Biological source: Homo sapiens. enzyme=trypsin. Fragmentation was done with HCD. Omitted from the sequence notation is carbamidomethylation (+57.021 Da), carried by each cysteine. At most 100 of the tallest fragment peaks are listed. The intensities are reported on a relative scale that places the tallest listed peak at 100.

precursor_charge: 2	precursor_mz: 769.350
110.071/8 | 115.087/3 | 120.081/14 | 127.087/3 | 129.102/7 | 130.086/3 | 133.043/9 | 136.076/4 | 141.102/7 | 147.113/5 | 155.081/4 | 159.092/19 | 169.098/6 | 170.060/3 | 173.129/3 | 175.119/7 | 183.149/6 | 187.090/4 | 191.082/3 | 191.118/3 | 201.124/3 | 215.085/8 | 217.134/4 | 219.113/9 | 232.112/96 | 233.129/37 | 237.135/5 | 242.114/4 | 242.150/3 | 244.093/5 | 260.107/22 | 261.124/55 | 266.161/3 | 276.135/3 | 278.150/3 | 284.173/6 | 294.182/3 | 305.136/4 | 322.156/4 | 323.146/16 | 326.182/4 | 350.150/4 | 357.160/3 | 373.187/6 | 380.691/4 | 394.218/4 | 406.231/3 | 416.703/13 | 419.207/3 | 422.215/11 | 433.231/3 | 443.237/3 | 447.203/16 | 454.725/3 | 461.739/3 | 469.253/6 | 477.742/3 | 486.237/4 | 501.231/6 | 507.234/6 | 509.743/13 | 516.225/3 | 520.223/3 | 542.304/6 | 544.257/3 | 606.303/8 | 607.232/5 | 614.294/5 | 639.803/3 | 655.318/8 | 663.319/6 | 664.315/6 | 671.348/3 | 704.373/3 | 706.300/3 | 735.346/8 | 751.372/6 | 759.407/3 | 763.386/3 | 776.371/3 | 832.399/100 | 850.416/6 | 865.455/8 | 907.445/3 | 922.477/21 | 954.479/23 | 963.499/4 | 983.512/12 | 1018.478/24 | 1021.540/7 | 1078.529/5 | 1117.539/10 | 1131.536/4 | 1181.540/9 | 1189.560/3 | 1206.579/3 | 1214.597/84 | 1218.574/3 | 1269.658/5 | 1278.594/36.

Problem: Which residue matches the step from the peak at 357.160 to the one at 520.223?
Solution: Between the peaks lies a gap of 163.063, matching tyrosine (Y), for which the residue mass is 163.063.

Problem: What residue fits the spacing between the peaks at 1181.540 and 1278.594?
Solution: The step is 97.054; proline (P) has residue mass 97.053 and matches it.

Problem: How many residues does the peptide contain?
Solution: A total of 12 residues.

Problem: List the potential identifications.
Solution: CVPYWPEVGM(ox)QR [firm]

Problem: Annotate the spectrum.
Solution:
m/z 133.043: a1
m/z 136.076: Y immonium
m/z 159.092: W immonium
m/z 175.119: y1
m/z 232.112: a2
m/z 260.107: b2
m/z 357.160: b3
m/z 416.703: y7^2
m/z 443.237: y4-CH4SO
m/z 447.203: internal PYW
m/z 477.742: y8-CH4SO^2
m/z 501.231: y8-NH3^2
m/z 507.234: y4
m/z 509.743: y8^2
m/z 520.223: b4
m/z 542.304: y5-CH4SO
m/z 544.257: internal PYWP
m/z 606.303: y5
m/z 639.803: y10^2
m/z 671.348: y6-CH4SO
m/z 706.300: b5
m/z 735.346: y6
m/z 832.399: y7
m/z 954.479: y8-CH4SO
m/z 1018.478: y8
m/z 1117.539: y9-CH4SO
m/z 1181.540: y9
m/z 1214.597: y10-CH4SO
m/z 1278.594: y10

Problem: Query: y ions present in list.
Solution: y1, y4, y5, y6, y7, y8, y9 and y10.

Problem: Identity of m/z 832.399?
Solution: m/z 832.399 corresponds to y7, i.e. the last 7 residues (PEVGMQR), charge 1+.

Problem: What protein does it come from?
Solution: Tyrosine-protein phosphatase non-receptor type 6 (PTPN6, P29350), residues 361 to 372.